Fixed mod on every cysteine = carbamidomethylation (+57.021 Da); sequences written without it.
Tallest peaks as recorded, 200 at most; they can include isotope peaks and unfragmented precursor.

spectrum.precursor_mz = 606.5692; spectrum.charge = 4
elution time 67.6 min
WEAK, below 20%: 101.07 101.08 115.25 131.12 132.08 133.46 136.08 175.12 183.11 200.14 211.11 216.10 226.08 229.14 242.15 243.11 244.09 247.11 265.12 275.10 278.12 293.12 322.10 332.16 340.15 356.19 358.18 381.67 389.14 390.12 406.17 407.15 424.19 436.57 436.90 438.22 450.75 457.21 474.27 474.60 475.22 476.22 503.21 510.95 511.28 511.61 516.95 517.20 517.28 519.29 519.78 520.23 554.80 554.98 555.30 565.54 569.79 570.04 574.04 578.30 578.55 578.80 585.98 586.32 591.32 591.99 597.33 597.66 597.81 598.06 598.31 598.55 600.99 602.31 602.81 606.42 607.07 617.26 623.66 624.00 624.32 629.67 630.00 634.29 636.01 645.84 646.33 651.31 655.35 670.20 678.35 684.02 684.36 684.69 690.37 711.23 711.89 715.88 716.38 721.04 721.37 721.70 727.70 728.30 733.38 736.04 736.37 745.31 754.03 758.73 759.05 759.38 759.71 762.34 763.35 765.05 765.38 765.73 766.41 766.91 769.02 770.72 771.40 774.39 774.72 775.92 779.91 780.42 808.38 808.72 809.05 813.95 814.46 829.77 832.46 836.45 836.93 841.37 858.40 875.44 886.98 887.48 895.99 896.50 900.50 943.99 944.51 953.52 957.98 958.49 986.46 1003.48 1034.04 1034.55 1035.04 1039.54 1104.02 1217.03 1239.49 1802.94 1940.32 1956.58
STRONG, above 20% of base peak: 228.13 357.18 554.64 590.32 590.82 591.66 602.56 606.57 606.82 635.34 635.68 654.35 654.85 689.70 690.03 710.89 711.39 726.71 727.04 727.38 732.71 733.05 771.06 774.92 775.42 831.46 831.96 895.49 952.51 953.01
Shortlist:
- LNEYNQLQLQAAHAQEQIRR - near certain
PTMs: none
Molecular formula: C103H167N35O33
Precursor mass error: +0.5 ppm
Backbone bonds with an ion: 14 of 19
From protein: Alpha-S1-casein (CSN1S1, P47710)
Location: 106-125
Neutral mass: 2422.248 Da
Residues whose order the peaks leave open: A14-R19
Peak identities: [(101.07, "imm Q"), (136.08, "imm Y"), (175.12, "y_1"), (200.14, "a_2"), (211.11, "b_2-NH3"), (216.10, "NE-CO internal"), (226.08, "NE-H2O internal"), (228.13, "b_2"), (229.14, "b_2 M+1"), (242.15, "QL internal"), (243.11, "NQ internal"), (244.09, "NE internal"), (265.12, "EY-CO internal"), (275.10, "EY-H2O internal"), (278.12, "YN internal"), (293.12, "EY internal"), (340.15, "b_3-NH3"), (356.19, "NQL internal"), (357.18, "b_3"), (358.18, "b_3 M+1"), (389.14, "NEY-H2O internal"), (406.17, "YNQ internal"), (407.15, "NEY internal"), (436.57, "y_11 3+"), (436.90, "y_11 3+ M+1"), (450.75, "y_7 2+"), (457.21, "AQEQ internal"), (474.27, "y_12 3+"), (474.60, "y_12 3+ M+1"), (503.21, "b_4-NH3"), (516.95, "y_13 3+"), (517.28, "y_13 3+ M+1"), (519.29, "y_8 2+"), (520.23, "b_4"), (554.64, "y_14 3+"), (554.80, "y_9 2+"), (554.98, "y_14 3+ M+1"), (555.30, "y_9 2+ M+1"), (578.30, "y_19 4+"), (578.55, "y_19 4+ M+1"), (590.32, "y_10 2+"), (590.82, "y_10 2+ M+1"), (591.32, "y_10 2+ M+2"), (597.33, "y_15 3+"), (597.66, "y_15 3+ M+1"), (602.31, "precursor-NH3 4+"), (602.56, "precursor-NH3 4+ M+1"), (602.81, "precursor-NH3 4+ M+2"), (606.57, "precursor 4+"), (606.82, "precursor 4+ M+1"), (607.07, "precursor 4+ M+2"), (617.26, "b_5-NH3"), (635.34, "y_16 3+"), (635.68, "y_16 3+ M+1"), (636.01, "y_16 3+ M+2"), (645.84, "y_11-NH3 2+"), (654.35, "y_11 2+"), (654.85, "y_11 2+ M+1"), (655.35, "y_11 2+ M+2"), (689.70, "y_17 3+"), (690.03, "y_17 3+ M+1"), (690.37, "y_17 3+ M+2"), (710.89, "y_12 2+"), (711.39, "y_12 2+ M+1"), (711.89, "y_12 2+ M+2"), (732.71, "y_18 3+"), (733.05, "y_18 3+ M+1"), (733.38, "y_18 3+ M+2"), (745.31, "b_6-NH3"), (762.34, "b_6"), (763.35, "b_6 M+1"), (766.41, "y_13-NH3 2+"), (770.72, "y_19 3+"), (771.06, "y_19 3+ M+1"), (771.40, "y_19 3+ M+2"), (774.92, "y_13 2+"), (775.42, "y_13 2+ M+1"), (775.92, "y_13 2+ M+2"), (831.46, "y_14 2+"), (831.96, "y_14 2+ M+1"), (832.46, "y_14 2+ M+2"), (858.40, "b_7-NH3"), (886.98, "y_15-NH3 2+"), (887.48, "y_15-NH3 2+ M+1"), (895.49, "y_15 2+"), (895.99, "y_15 2+ M+1"), (896.50, "y_15 2+ M+2"), (900.50, "y_7"), (943.99, "y_16-NH3 2+"), (952.51, "y_16 2+"), (953.01, "y_16 2+ M+1"), (953.52, "y_16 2+ M+2"), (986.46, "b_8-NH3"), (1003.48, "b_8"), (1034.04, "y_17 2+"), (1034.55, "y_17 2+ M+1")]

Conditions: The sample was taken from Homo sapiens. The protease here was trypsin. These are HCD spectra.